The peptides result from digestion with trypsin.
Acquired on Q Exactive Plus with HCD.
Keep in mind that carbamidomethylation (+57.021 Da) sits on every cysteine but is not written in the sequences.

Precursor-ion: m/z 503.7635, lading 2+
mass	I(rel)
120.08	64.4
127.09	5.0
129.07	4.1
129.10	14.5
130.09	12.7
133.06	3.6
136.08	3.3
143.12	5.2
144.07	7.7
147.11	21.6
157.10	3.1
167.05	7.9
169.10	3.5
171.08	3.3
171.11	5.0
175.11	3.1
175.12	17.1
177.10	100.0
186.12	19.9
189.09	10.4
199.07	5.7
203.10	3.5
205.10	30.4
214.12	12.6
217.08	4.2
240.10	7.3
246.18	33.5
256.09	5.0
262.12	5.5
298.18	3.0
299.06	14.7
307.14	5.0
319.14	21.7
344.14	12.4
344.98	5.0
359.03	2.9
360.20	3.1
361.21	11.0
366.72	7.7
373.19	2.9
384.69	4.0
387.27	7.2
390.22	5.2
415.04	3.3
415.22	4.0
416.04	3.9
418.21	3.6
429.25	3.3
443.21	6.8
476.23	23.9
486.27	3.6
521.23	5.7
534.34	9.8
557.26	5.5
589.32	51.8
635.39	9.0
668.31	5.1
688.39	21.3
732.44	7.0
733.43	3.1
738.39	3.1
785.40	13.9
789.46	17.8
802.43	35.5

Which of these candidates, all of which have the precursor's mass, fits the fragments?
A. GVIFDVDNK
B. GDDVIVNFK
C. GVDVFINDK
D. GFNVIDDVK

Answer: D
For the b and y ions, the match counts are 2 for A, 1 for B, 2 for C and 10 for D.

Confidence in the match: high
Peaks accounted for:
y1 147.11
y2 246.18
y3 361.21
y4 476.23
y5 589.32
y6 688.39
y7 802.43
b2 205.10
b3 319.14
b4 418.21
y1-H2O 129.10
y1-NH3 130.09
y7-NH3 785.40
a2 177.10
a4 390.22
NV-CO internal 186.12
NV internal 214.12
FN internal 262.12
IDD internal 344.14
VIDD internal 443.21
immonium F 120.08